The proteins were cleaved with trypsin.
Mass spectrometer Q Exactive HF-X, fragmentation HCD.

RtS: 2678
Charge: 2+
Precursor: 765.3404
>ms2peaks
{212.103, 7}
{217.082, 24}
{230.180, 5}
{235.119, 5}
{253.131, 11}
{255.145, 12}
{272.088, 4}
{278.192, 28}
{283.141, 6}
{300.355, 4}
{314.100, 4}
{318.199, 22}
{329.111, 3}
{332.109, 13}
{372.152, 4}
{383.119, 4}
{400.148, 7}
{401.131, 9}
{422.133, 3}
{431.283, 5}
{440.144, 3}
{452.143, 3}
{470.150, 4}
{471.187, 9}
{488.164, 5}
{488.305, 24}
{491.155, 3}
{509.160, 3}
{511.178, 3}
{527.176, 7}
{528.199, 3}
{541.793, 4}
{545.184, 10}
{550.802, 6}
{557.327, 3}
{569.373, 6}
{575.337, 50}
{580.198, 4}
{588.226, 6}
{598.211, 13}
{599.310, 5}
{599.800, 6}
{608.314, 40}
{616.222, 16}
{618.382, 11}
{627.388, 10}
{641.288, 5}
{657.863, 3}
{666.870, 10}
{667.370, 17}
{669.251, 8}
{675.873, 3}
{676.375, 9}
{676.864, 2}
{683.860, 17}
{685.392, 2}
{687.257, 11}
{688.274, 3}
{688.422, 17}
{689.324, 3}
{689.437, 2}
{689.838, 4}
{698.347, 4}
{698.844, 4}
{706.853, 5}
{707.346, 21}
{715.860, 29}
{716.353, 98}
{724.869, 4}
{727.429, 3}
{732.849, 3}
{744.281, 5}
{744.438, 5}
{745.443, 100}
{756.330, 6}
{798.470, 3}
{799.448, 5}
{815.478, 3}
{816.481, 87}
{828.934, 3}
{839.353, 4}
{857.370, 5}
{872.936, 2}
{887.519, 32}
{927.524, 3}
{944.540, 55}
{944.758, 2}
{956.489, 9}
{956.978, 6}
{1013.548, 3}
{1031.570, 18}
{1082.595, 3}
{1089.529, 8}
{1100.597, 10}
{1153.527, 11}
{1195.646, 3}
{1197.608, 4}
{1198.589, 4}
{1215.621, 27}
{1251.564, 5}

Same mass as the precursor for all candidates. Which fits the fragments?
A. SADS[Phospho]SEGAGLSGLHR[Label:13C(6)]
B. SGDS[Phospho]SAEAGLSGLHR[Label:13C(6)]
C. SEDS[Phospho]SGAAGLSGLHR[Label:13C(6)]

Candidate C, SEDS[Phospho]SGAAGLSGLHR[Label:13C(6)].

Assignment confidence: fairly confident, 95%
Annotation: 318.199 (y2 +HR[Label:13C(6)]) | 431.283 (y3 +L) | 488.305 (y4 +G) | 575.337 (y5 +S) | 688.422 (y6 +L) | 745.443 (y7 +G) | 816.481 (y8 +A) | 887.519 (y9 +A) | 944.540 (y10 +G) | 1031.570 (y11 +S) | 217.082 (b2 +SE) | 332.109 (b3 +D) | 557.327 (y5-18) | 727.429 (y7-18) | 798.470 (y8-18) | 799.448 (y8-17) | 1100.597 (y12-98) | 550.802 (y12-98^2+) | 1215.621 (y13-98) | 608.314 (y13-98^2+) | 314.100 (b3-18) | 401.131 (b4-98) | 488.164 (b5-98) | 545.184 (b6-98) | 616.222 (b7-98) | 687.257 (b8-98) | 744.281 (b9-98) | 857.370 (b10-98) | 1251.564 (b14-98) | 716.353 (precursor-98^2+) | 756.330 (precursor-18^2+)